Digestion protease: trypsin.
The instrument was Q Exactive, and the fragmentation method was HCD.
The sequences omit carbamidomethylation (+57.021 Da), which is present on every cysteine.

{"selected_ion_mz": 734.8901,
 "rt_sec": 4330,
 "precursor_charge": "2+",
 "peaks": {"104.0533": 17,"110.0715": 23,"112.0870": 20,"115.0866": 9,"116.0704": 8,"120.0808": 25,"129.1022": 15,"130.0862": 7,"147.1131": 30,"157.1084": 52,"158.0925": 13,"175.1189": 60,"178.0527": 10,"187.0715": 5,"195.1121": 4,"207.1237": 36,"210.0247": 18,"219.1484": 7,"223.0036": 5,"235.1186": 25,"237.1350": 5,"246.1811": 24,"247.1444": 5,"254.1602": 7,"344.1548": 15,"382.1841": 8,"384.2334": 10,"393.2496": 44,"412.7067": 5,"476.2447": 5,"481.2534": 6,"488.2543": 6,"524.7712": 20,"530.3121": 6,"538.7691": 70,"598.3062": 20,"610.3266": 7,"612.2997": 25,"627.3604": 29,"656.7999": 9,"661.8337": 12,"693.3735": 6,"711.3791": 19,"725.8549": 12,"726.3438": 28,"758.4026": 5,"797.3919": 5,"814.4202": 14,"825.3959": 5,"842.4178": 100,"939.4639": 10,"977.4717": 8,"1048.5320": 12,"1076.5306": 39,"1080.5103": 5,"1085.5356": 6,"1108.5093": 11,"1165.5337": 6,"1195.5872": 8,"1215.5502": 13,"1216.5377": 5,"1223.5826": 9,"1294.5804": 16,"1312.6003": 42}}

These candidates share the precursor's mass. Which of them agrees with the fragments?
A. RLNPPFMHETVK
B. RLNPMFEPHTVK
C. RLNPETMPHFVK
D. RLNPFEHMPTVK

Answer: C, RLNPETMPHFVK. Count of matched b and y ions: 7 for A, 7 for B, 17 for C and 7 for D.

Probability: 0.99
Ion assignments: 104.05 = M immonium, 110.07 = H immonium, 112.09 = R-NH3 immonium, 120.08 = F immonium, 129.10 = y_1-H2O+, 130.09 = y_1-NH3+, 147.11 = y_1+, 207.12 = int PH-CO, 219.15 = int FV-CO, 235.12 = int PH, 246.18 = y_2+, 247.14 = int FV, 382.18 = int PHF, 384.23 = b_3+, 393.25 = y_3+, 412.71 = b_7-H2O++, 481.25 = int PHFV, 530.31 = y_4+, 538.77 = b_9++, 610.33 = b_5+, 612.30 = b_10++, 627.36 = y_5+, 661.83 = b_11++, 693.37 = b_6-H2O+, 711.38 = b_6+, 758.40 = y_6+, 814.42 = a_7+, 825.40 = b_7-NH3+, 842.42 = b_7+, 939.46 = b_8+, 1048.53 = a_9+, 1076.53 = b_9+, 1085.54 = y_9+, 1223.58 = b_10+